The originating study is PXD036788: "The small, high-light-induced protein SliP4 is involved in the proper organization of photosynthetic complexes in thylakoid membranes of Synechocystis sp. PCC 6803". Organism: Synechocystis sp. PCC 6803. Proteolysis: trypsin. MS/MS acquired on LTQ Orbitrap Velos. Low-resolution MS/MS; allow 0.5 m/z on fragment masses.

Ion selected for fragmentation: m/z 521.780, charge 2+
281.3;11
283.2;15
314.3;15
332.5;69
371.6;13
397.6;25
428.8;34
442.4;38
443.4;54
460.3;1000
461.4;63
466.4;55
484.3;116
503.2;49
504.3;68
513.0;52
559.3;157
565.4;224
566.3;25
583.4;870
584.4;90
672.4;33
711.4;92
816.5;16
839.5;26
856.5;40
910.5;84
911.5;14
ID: SVPSLVQQAN 99%
Modifications: none; Calculated mass: 1041.5455 Da; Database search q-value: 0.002; Protein: NAD(P)H-quinone oxidoreductase chain 4-1 (ndhD1, P32421); Taxon: Synechocystis sp.; Precursor neutral mass: 1041.545 Da; Residues the ladder does not order: S1-V2, P3-S4, Q8-A9
Fragment ions:
460.3	y4
461.4	y4 iso1
466.4	b5-H2O
484.3	b5
513.0	precursor-H2O^2
559.3	y5
565.4	b6-H2O
566.3	b6-H2O iso1
583.4	b6
584.4	b6 iso1
672.4	y6
711.4	b7
856.5	y8
910.5	b9
911.5	b9 iso1